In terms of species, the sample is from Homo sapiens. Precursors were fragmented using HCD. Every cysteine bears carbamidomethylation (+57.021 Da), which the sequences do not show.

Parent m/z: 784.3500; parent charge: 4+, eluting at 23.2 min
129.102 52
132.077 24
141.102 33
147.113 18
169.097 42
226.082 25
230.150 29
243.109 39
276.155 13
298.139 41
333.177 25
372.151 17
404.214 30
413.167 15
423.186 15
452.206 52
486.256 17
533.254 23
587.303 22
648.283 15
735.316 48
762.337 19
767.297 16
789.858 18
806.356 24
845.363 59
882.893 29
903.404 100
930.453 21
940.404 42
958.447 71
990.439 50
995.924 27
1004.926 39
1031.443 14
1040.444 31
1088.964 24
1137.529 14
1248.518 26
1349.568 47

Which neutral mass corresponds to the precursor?
With 1.00728 as the proton mass, (m/z − 1.00728) × 4 = 3133.371 Da.

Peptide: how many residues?
Residues: 29.

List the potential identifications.
NQETKEDLPAEN(deam)GETKTEESPASDEAGEK
Match probability: 0.99

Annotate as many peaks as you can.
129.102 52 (y1-H2O)
132.077 24 (none)
141.102 33 (int. PA-CO)
147.113 18 (y1)
169.097 42 (int. PA)
226.082 25 (b2-NH3)
230.150 29 (int. TK)
243.109 39 (b2)
276.155 13 (y2)
298.139 41 (int. PAE)
333.177 25 (y3)
372.151 17 (b3)
404.214 30 (y4)
413.167 15 (int. PAEN(deam))
423.186 15 (b7^2)
452.206 52 (y9^2)
486.256 17 (int. KEDL)
533.254 23 (y5)
587.303 22 (none)
648.283 15 (y6)
735.316 48 (y7)
762.337 19 (none)
767.297 16 (none)
789.858 18 (y15^2)
806.356 24 (y8)
845.363 59 (b7)
882.893 29 (y17^2)
903.404 100 (y9)
930.453 21 (a8)
940.404 42 (y18^2)
958.447 71 (b8)
990.439 50 (y10)
995.924 27 (y19-H2O^2)
1004.926 39 (y19^2)
1031.443 14 (y20-H2O^2)
1040.444 31 (y20^2)
1088.964 24 (y21^2)
1137.529 14 (none)
1248.518 26 (y12)
1349.568 47 (y13)